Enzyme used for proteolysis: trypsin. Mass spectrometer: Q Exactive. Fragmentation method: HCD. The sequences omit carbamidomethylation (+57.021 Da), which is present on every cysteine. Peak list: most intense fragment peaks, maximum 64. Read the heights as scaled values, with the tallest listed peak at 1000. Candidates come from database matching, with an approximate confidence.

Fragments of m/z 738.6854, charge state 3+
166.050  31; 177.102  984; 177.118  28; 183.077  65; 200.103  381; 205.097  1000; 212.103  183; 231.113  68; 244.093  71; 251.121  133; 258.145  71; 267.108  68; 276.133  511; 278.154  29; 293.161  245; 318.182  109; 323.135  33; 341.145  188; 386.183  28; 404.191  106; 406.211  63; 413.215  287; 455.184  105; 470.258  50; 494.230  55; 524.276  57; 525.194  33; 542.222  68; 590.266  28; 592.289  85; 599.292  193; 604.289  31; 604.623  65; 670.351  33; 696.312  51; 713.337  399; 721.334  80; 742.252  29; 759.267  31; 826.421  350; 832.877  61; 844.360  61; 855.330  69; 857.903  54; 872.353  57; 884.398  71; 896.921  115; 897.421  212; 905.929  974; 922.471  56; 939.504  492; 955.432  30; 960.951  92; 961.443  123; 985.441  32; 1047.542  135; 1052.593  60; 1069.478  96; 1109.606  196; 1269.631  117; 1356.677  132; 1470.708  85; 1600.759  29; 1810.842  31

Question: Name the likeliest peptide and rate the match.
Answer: GFAQPNENSCGILLNWHEK
Confidence in the match: very high

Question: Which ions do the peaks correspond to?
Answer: 177.102 a2, 200.103 internal-AQ, 205.097 b2, 212.103 internal-PN, 244.093 internal-NE, 258.145 y2-H2O, 267.108 internal-HE, 276.133 b3, 323.135 internal-PNE-H2O, 341.145 internal-PNE, 386.183 b4-H2O, 404.191 b4, 413.215 y3, 470.258 y7++, 542.222 internal-PNENS, 599.292 y4, 696.312 y5-NH3, 713.337 y5, 826.421 y6, 896.921 y15-H2O++, 897.421 y15-NH3++, 905.929 y15++, 922.471 y7-NH3, 939.504 y7, 960.951 b17-H2O++, 961.443 b17-NH3++, 1052.593 y8, 1109.606 y9, 1269.631 y10, 1356.677 y11, 1470.708 y12, 1810.842 y15
Probably mixed in: MFQNAYEWCVK (2+, m/z 738.32): 406.211 y3, 592.289 y4, 721.334 y5, 884.398 y6, 955.432 y7, 1069.478 y8